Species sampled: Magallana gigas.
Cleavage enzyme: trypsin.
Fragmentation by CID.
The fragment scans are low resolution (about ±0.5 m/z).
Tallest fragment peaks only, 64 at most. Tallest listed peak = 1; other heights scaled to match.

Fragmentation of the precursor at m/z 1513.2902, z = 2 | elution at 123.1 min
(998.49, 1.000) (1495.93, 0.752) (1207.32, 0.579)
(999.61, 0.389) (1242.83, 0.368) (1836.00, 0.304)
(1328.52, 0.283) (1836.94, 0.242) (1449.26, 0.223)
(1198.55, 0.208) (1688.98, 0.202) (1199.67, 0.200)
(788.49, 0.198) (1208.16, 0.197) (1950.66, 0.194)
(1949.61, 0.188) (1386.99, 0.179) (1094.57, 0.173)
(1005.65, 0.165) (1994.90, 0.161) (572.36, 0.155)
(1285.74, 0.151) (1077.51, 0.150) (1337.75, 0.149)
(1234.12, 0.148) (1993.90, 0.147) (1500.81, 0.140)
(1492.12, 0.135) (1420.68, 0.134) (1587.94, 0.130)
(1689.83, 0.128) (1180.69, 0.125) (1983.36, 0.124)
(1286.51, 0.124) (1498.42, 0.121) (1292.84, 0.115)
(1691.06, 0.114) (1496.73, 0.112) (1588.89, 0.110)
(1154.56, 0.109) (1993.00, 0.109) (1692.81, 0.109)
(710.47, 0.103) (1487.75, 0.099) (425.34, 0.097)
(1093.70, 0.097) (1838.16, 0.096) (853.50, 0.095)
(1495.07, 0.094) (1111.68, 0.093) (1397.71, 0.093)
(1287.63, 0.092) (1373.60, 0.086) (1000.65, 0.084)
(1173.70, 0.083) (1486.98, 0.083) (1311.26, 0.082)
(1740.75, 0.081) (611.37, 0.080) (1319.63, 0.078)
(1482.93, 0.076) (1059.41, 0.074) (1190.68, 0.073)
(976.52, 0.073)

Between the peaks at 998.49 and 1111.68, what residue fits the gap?
That is a gap of 113.19, so it matches leucine or isoleucine (L/I) (residue mass 113.08).

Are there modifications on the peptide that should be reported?
No reportable modification.

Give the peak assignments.
572.36: y6 | 788.49: y8 +TD | 998.49: y10 +PI | 1111.68: y11 +I | 1285.74: y13 +SS | 1500.81: y15 +NT | 1587.94: y16 +S | 1688.98: y17 +T | 1836.00: y18 +F | 1207.32: y23^2+ | 1242.83: y24^2+ +A | 1449.26: y28^2+ | 710.47: b7 | 976.52: b9 +EH | 1077.51: b10 +T | 1190.68: b11 +I | 1337.75: b12 +F | 1740.75: b16 | 1093.70: y11-H2O | 1180.69: y12-H2O | 1482.93: y15-H2O | 425.34: b4-H2O | 1059.41: b10-H2O | 1319.63: b12-H2O | 1420.68: b13-H2O | 1094.57: y11-NH3 or y21^2+ | 999.61: y10 isotope | 1588.89: y16 isotope | 1689.83: y17 isotope | 1836.94: y18 isotope

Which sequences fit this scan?
ELEAVAPEHTIFTSNTSSIPITDIAVAAK, probability 99%